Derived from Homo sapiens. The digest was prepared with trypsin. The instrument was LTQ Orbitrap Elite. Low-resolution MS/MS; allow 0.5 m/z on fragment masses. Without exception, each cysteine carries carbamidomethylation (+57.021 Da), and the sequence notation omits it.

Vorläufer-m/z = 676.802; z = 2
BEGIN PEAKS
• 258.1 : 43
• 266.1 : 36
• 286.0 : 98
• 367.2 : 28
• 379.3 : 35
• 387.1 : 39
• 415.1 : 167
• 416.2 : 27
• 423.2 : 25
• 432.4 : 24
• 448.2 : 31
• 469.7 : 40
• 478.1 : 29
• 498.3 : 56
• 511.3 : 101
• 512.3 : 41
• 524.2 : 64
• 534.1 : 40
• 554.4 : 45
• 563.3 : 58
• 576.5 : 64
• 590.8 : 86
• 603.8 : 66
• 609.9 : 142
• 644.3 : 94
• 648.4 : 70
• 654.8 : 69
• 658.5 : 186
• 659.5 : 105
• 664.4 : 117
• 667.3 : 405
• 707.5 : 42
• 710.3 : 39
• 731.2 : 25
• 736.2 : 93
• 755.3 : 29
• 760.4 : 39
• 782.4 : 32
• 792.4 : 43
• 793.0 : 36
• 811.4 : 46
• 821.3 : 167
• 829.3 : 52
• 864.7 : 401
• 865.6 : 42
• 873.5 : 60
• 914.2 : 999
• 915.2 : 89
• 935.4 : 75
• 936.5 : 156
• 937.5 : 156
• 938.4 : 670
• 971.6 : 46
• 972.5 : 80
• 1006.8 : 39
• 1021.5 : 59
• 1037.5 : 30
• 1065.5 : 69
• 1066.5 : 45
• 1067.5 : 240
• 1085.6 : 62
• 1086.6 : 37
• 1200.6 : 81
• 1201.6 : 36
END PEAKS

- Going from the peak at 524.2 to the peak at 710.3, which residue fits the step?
  That is a gap of 186.1, so it matches tryptophan (W) (residue mass 186.1).

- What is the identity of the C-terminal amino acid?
  K = lysine.

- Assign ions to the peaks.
  - a_3, 258.1
- b_3, 286.0
- a_4, 387.1
- b_4, 415.1
- b_4 M+1, 416.2
- y_7²⁺, 469.7
- y_4, 524.2
- y_9²⁺, 590.8
- precursor-H2O²⁺, 667.3
- y_5, 710.3
- b_7-H2O, 811.4
- b_7, 829.3
- y_7, 938.4
- y_8, 1067.5

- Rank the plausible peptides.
  DGIEPMWEDEK[Label:2H(4)]
Match confidence: 99%
Not ruled out: none

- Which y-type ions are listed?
  y4, y5, y7, y8 and y9.

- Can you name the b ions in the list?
  b3, b4 and b7.